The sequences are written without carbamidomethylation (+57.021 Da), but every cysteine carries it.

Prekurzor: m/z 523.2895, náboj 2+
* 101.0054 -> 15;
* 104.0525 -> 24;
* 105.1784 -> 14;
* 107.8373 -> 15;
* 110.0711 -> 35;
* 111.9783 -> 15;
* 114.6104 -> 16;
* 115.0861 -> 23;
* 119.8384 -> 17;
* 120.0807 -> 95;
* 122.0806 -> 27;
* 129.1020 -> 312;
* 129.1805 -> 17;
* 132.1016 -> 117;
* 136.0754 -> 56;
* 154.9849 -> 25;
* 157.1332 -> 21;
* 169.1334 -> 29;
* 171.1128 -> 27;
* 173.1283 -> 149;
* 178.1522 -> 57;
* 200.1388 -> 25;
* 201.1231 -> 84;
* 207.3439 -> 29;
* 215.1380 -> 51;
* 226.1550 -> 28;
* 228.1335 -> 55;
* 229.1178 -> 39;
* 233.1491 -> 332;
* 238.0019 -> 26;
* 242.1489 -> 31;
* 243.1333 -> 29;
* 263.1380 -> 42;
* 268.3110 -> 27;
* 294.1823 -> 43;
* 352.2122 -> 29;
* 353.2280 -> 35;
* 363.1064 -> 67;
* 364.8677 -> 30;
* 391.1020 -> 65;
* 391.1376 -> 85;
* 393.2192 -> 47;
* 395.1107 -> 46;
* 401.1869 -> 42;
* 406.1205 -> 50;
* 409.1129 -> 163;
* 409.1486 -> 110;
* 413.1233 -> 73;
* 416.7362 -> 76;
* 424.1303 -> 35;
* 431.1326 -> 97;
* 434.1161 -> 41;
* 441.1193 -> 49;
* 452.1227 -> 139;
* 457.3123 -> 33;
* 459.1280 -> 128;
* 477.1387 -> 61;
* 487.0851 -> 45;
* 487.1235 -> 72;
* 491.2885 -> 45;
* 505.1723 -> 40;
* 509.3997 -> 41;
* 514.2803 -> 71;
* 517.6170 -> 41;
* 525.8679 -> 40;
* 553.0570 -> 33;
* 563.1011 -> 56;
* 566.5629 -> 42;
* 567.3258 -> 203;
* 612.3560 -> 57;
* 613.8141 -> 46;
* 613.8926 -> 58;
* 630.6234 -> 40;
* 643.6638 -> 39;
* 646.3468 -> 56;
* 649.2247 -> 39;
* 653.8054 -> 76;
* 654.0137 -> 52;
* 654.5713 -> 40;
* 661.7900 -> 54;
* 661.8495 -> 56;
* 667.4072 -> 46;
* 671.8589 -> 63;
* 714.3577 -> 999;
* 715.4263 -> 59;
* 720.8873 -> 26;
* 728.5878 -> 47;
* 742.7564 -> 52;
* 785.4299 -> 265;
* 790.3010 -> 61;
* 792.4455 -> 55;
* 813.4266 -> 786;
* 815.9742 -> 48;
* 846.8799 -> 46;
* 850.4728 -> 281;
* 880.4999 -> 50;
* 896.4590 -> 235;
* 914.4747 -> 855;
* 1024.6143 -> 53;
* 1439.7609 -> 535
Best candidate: RPVVDM[+15.9949]VTL
Certainty: confident
Other candidates: -
Mods: oxidation on M6; Elemental formula: C45H80N12O14S; Precursor error: +0.7 ppm; Backbone bonds with an ion: 5 of 8; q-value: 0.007; Protein: Integrin alpha-L (ITGAL, P20701); Protein positions: 613-621; Taxon: Homo sapiens
Fragment matches: 104.0525 = M immonium; 132.1016 = y1+; 215.1380 = y2-H2O+; 233.1491 = y2+; 353.2280 = b3+; 491.2885 = p-CH4SO++; 514.2803 = p-H2O++; 567.3258 = b5+; 714.3577 = b6+; 785.4299 = a7+; 813.4266 = b7+; 850.4728 = b8-CH4SO+; 896.4590 = b8-H2O+; 914.4747 = b8+

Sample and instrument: Sample species: Homo sapiens. Conditions of this sample: strain: Jurkat; material: cells; health: T-cell acute lymphoblastic leukemia; treatment: lysis with Triton X-100; dose: 0.113% (w/v); detergent concentration: high relative to critical micelle concentration; extract: HLA class I immunoprecipitation (W6/32); fraction: pooled odd fractions. Peptides analyzed as is, no protease digest. Analysis was carried out on Orbitrap Fusion Lumos.